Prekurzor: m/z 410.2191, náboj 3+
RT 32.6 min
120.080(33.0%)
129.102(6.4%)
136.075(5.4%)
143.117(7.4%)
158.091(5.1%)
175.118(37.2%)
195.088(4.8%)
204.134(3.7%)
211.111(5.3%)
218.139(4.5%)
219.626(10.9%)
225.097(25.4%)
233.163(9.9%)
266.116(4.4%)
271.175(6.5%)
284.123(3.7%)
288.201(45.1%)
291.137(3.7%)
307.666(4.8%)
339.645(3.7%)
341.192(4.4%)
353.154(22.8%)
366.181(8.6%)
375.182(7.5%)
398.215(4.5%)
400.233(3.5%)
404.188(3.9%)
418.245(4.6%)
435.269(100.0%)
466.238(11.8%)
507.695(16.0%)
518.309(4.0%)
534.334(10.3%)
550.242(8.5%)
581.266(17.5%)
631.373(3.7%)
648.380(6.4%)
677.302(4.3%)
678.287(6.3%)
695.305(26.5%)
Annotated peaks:
y1	175.118
y2	288.201
y3	435.269
y3^2	218.139
y4	534.334
y5	648.380
b2	225.097
b3	353.154
b4	466.238
b5	581.266
b5^2	291.137
b6	695.305
y1-17	158.091
y2-17	271.175
y3-17	418.245
b6-18	677.302
b6-17	678.287
b6-17^2	339.645
imm(F)	120.080
Rank 1: SHQLDNVFIR 99%
Elemental formula: C54H85N17O16; Theoretical neutral mass: 1227.6360 Da; Matched intensity: 74%; Bonds covered: 8 of 9; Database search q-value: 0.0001; Organism: Caenorhabditis elegans; Order not fixed by the main ion series: S1-H2

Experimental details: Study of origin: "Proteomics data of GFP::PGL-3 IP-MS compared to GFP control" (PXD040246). Sample origin: Caenorhabditis elegans. Experimental condition: material: embryos; treatment: heat stress (26 °C); extract: GFP-Trap immunoprecipitation. The peptides result from digestion with trypsin. MS/MS on Orbitrap Exploris 480, fragmentation by HCD.